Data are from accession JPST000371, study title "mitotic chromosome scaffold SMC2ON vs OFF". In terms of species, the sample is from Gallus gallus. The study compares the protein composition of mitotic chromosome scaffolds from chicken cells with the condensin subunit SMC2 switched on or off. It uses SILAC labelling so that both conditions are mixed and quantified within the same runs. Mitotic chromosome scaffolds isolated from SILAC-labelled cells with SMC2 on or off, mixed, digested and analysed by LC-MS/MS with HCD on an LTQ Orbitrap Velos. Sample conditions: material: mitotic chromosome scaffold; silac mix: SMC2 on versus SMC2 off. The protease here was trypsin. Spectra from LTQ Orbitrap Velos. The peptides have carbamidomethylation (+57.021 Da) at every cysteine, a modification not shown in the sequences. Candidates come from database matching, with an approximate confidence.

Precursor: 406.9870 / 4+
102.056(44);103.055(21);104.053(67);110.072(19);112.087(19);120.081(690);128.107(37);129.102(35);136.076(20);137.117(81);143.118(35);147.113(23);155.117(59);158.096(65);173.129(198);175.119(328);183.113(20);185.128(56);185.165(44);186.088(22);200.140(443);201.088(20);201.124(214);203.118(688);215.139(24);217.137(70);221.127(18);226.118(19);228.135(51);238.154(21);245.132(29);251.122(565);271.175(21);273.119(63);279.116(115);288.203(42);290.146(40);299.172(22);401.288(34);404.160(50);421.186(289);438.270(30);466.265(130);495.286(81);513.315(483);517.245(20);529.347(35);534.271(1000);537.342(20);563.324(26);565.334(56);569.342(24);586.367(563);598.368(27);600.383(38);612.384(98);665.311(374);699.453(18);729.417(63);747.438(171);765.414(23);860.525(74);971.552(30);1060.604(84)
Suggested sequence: AR(+10)VEVAELPALR(+10)DR(+10)
Probability: 85%
Next best: n/a
Molecular formula: C50[13C]18H119N11[15N]12O21
Intensity explained: 10%
Cleavages seen: 7 of 13
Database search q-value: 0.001
Precursor neutral mass: 1623.919 Da
Order not fixed by the main ion series: A1-R2, V3-E4, P9-D13
What each peak is: 747.438 -> y6, 466.265 -> b4, 1060.604 -> y9, 495.286 -> y8++, 860.525 -> y7, 565.334 -> b5, 185.128 -> y1, 102.056 -> imm. E, 971.552 -> y8-H2O, 438.270 -> a4, 765.414 -> b7, 238.154 -> b2, 537.342 -> a5, 221.127 -> b2-NH3